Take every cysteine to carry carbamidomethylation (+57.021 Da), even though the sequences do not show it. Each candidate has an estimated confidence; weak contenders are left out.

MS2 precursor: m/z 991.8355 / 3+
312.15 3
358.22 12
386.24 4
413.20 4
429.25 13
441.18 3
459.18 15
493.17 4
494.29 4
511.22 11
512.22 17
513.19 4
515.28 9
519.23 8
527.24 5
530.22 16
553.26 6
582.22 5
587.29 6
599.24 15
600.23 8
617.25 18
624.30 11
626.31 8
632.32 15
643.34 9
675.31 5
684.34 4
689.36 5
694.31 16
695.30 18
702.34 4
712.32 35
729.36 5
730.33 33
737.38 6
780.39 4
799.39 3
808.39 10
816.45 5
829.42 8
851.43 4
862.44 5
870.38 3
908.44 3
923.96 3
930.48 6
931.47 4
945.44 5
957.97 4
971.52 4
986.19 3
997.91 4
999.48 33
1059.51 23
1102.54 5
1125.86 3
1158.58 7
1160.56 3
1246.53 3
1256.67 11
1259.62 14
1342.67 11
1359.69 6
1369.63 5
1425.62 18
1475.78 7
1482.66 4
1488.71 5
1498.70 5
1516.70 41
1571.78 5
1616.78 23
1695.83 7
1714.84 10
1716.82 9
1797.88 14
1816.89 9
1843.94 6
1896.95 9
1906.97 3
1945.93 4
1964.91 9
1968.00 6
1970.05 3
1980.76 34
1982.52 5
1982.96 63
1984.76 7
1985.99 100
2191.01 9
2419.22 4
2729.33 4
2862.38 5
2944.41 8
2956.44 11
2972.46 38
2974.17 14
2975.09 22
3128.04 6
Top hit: MLLADQGQSWKEEVVTVETWQEGS(-h2o)LK, moderate; alternatively MLLADQGQSWKEEVVTVETWQE(-h2o)GSLK, very weak
The peaks do not settle the modification site.
Protein: Glutathione S-transferase P (GSTP1, P09211); Protein positions: 20-45; Organism: Homo sapiens; Neutral mass: 2972.485 Da
Ions assigned under the best match:
386.24  y4
515.28  y5
643.34  y6
829.42  y7
930.48  y8
1059.51  y9
1158.58  y10
1259.62  y11
1843.94  y16
2729.33  y24
358.22  b3
429.25  b4
729.36  b7
1516.70  b13
808.39  b14 2+
1714.84  b15
908.44  b16 2+
957.97  b17 2+
626.31  y6-NH3
712.32  b7-NH3
1369.63  b12-H2O
1498.70  b13-H2O
799.39  b14-H2O 2+
1797.88  b16-H2O
1896.95  b17-H2O
1488.71  a13

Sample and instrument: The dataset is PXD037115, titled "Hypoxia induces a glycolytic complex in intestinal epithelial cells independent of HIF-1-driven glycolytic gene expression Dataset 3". The material is from Homo sapiens. Sample conditions: strain: Caco-2; material: cells. The proteins were cleaved with trypsin. Which instrument? Q Exactive. Where isotope peaks gave a fragment's charge, it was converted to its singly charged m/z.